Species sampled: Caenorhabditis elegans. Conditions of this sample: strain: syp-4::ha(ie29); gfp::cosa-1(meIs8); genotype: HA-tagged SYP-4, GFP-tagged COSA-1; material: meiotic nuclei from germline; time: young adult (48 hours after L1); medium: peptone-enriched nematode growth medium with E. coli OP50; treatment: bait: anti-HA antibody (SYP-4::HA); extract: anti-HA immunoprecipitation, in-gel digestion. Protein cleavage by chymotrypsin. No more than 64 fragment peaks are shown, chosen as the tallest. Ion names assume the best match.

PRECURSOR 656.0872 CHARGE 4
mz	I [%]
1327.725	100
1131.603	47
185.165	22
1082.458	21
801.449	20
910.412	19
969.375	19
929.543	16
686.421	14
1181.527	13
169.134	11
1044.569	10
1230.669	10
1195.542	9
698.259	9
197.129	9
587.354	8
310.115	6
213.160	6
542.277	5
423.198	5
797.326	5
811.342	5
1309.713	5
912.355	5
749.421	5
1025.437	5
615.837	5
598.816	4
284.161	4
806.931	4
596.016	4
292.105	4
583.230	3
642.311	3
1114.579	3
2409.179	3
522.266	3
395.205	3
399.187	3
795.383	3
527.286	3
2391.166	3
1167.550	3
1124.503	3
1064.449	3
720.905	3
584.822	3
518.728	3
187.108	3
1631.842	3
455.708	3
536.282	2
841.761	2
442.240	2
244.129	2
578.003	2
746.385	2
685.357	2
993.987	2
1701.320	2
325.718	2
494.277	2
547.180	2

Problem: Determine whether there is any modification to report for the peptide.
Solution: Yes, the peptide carries carbamidomethylation on C7.

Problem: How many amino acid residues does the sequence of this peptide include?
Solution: 24 residues long.

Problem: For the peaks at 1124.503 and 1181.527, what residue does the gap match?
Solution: Delta = 57.024; match: glycine (G) (residue mass 57.021).

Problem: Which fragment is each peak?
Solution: {"PV-CO internal": 169.134, "a2": 185.165, "VS internal": 187.108, "PV internal": 197.129, "b2": 213.160, "DK internal": 244.129, "PVS internal": 284.161, "GDH internal": 310.115, "PVSD internal": 399.187, "LGDH internal": 423.198, "DVAR internal": 442.240, "b8++": 455.708, "b5": 522.266, "PVSDK internal": 527.286, "y5": 587.354, "y11++": 615.837, "PVSDKD internal": 642.311, "y6": 686.421, "y13++": 720.905, "y20+++": 746.385, "y14++": 749.421, "b7": 795.383, "y7": 801.449, "y15++": 806.931, "b8": 910.412, "y8": 929.543, "y18++": 993.987, "y9": 1044.569, "y10-NH3": 1114.579, "b10": 1124.503, "y10": 1131.603, "b11": 1181.527, "y11": 1230.669, "y12-H2O": 1309.713, "y12": 1327.725, "y22-H2O": 2391.166, "y22": 2409.179}

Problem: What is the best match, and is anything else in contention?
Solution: VLGDHLC[Carbamidomethyl]DVDGIPVSDKDVARDLL
Conf.: 0.99

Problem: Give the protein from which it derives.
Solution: PDZ domain-containing protein (smz-2, O02063), residues 150 to 173; number of other genes with the same peptide: 1.

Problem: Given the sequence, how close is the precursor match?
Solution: That is an error of +1.2 ppm, since the calculated m/z is 656.0864.

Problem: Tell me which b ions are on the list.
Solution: b2, b5, b7, b8, b10 and b11.